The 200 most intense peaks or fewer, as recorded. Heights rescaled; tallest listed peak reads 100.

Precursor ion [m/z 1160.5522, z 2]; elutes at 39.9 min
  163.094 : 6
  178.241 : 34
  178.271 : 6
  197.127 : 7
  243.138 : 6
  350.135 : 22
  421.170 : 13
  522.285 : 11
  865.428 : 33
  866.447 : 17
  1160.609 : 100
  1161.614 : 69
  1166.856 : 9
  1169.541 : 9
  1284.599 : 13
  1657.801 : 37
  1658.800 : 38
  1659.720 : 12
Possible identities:
- AYDALEPYIDSTTMNIHHTK (0.90)
PTMs: none
Mass error: +2.5 ppm
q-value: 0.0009
Measured neutral mass: 2319.090 Da
Order taken from the database: A1-D3, L5-E6, P7-I9, D10-K20
Fragment matches: 350.135 b3+, 421.170 b4+, 1284.599 y11+, 1657.801 y14+, 1658.800 y14+ isotope

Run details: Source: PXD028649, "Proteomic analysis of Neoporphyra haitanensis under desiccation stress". Sample species: Pyropia haitanensis. Experimental condition: material: thalli; treatment: hydrated (control). Digest: trypsin. MS/MS on Orbitrap Fusion Lumos, fragmentation by HCD.